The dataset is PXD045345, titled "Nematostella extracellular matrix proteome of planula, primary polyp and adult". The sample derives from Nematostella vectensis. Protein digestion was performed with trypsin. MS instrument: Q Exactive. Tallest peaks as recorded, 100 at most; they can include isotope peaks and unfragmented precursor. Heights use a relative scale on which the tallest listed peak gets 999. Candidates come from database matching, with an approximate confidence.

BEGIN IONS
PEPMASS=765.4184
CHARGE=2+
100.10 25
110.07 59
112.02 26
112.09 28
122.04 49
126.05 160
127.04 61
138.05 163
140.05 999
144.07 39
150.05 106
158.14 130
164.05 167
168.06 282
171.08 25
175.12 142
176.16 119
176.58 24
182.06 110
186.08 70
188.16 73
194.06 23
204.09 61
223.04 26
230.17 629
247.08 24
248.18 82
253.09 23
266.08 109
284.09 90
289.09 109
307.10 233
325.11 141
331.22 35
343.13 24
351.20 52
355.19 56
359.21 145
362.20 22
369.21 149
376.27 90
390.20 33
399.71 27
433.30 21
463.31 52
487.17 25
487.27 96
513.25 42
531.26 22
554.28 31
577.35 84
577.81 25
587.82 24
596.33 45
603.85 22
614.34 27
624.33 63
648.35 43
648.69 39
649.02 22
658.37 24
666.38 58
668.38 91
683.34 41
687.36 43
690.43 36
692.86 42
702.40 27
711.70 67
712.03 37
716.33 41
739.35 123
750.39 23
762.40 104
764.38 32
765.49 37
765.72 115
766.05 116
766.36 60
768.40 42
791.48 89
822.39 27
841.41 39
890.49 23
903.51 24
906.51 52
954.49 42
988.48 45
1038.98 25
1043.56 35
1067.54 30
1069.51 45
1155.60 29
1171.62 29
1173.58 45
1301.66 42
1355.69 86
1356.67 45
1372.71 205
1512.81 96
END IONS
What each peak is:
376.27: y1
463.31: y2
577.35: y3
690.43: y4
791.48: y5
906.51: y6
1043.56: y7
1171.62: y8
359.21: b1
487.27: b2
624.33: b3
739.35: b4
1067.54: b7
822.39: b5-H2O
331.22: a1
596.33: a3
110.07: immonium H
230.17: tag ion
Best hit: [+229.1629]-EQHDTLNSK[+229.1629]
Conf.: 0.90
Molecular formula: C59[13C]8H110N16[15N]2O22; Monoisotopic mass: 1528.8251 Da; Precursor error: -1.9 ppm; Backbone bonds with an ion: 8 of 8; Protein match: Uncharacterized protein (NEMVEDRAFT_v1g243450, A7S7W7); Taxon: Nematostella vectensis; Precursor neutral mass: 1528.822 Da; Stretches of unproven order: none